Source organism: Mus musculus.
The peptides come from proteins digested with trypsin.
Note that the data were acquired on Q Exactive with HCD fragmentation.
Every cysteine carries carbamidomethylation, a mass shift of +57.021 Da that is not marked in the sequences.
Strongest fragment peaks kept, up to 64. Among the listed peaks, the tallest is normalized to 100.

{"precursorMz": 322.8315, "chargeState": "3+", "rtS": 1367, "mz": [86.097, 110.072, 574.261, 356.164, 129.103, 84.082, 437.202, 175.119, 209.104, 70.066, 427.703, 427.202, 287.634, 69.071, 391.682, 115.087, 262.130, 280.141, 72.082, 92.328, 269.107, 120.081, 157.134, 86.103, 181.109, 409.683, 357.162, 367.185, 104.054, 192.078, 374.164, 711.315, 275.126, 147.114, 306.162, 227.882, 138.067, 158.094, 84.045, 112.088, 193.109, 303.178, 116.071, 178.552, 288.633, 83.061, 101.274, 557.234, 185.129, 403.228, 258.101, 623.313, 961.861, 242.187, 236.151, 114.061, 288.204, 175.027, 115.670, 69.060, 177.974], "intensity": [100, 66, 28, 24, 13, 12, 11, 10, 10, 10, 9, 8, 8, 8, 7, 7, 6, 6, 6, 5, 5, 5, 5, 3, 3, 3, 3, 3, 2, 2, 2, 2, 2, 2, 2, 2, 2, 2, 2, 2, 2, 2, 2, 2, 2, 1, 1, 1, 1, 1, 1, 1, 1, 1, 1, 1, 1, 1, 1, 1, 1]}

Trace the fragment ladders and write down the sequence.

The 3+ precursor ion, m/z 322.8315, has neutral mass 965.473 Da.

y ions in order from the C-terminus, measured from water plus a proton (19.018):
y1 175.119: +156.101 = R
y2 306.162: +131.043 = M
y3 437.202: +131.040 = M
y4 574.261: +137.059 = H
y5 711.315: +137.054 = H
Going from the last y ion to the whole peptide (MH+): 255.16 = a gap that could be R + V

Putting the steps together: <255.16>HHMMR. This is not a full sequence.

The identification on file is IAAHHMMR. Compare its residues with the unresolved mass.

IAA weighs 255.158, for the gap of 255.16.
Peptide mass: 965.469 Da (calculated).

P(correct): 99%
Marked peaks: 175.119 = y1+ | 306.162 = y2+ | 437.202 = y3+ | 574.261 = y4+ | 287.634 = y4++ | 711.315 = y5+ | 356.164 = y5++ | 391.682 = y6++ | 427.202 = y7++ | 185.129 = b2+ | 158.094 = y1-NH3+ | 557.234 = y4-NH3+ | 157.134 = a2+ | 181.109 = internal-AH-CO | 209.104 = internal-AH | 269.107 = internal-HM | 275.126 = internal-HH | 280.141 = internal-AAH | 86.097 = immonium L/I | 104.054 = immonium M | 110.072 = immonium H | 112.088 = immonium R-NH3 | 427.703 = y7++ M+1